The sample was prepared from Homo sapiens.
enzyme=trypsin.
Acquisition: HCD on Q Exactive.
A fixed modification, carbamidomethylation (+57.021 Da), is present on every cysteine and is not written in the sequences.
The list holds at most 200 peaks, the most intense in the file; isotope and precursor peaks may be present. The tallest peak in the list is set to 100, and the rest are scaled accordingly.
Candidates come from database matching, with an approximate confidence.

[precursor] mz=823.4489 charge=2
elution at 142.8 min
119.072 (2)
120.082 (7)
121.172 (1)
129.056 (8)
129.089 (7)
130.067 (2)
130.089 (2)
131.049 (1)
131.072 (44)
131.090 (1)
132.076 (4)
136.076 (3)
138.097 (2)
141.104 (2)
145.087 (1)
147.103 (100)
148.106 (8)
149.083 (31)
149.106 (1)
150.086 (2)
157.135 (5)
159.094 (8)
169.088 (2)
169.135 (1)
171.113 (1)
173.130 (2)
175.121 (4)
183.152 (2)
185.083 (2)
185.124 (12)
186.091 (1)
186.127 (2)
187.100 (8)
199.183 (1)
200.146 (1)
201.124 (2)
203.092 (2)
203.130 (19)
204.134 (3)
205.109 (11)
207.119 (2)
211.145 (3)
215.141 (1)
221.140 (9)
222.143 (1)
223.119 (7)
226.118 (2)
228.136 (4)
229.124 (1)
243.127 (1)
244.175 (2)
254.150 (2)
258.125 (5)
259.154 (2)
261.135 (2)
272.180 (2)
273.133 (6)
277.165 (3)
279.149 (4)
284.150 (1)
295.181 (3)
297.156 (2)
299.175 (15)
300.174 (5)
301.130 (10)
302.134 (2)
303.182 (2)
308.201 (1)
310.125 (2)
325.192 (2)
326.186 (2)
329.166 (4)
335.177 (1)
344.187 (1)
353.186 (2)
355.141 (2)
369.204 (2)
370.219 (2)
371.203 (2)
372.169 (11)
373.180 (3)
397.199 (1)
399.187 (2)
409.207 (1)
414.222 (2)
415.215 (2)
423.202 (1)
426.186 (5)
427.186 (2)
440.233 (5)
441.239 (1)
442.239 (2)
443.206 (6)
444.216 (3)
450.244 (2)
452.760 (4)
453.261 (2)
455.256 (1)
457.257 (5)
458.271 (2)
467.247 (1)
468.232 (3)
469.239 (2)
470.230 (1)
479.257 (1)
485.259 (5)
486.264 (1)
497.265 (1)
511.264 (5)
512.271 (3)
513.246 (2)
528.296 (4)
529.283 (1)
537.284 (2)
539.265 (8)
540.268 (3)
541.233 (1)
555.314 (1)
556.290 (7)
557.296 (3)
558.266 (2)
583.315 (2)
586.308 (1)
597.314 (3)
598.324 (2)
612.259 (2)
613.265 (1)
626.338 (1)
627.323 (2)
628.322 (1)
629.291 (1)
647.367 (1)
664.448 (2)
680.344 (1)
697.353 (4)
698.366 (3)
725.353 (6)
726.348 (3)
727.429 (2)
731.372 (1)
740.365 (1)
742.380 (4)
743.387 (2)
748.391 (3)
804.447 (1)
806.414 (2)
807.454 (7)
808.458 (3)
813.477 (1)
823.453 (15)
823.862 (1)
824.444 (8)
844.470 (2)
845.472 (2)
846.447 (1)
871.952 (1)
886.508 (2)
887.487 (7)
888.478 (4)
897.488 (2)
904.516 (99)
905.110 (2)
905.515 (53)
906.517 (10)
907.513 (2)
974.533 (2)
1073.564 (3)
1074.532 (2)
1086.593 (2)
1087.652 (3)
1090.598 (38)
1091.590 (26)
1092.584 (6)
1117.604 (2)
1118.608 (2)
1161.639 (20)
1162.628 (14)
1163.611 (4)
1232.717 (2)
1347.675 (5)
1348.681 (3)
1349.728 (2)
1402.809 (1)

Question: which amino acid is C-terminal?
The residue is arginine (R).

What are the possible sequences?
ALNWAWPPIFFGAR
Match confidence: very high

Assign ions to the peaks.
imm F 120.082; a2 157.135; imm W 159.094; y1 175.121; b3 299.175; y3 303.182; internal-PPI 308.201; internal-NWA 372.169; y4 450.244; y8++ 452.760; y8++ M+1 453.261; b4-H2O 467.247; b4-NH3 468.232; b4-NH3 M+1 469.239; b4 485.259; b4 M+1 486.264; a5 528.296; y9-NH3++ 537.284; b5-NH3 539.265; b5-NH3 M+1 540.268; b5 556.290; b5 M+1 557.296; y5 597.314; b6-NH3 725.353; y12++ 731.372; b6 742.380; b6 M+1 743.387; y7 807.454; y7 M+1 808.458; y8-NH3 887.487; y8 904.516; y8 M+1 905.515; y8 M+2 906.517; y8 M+3 907.513; y9-NH3 1073.564; y9 1090.598; y10 1161.639; y11 1347.675; y11 M+1 1348.681

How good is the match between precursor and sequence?
The m/z calculates to 823.4355, so the error is +16.2 ppm.

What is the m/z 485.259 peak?
Ion b4 is the peak at m/z 485.259: the first 4 residues (ALNW), charge 1+.

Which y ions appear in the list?
y1, y3, y4, y5, y7, y8, y9, y10, y11 and y12.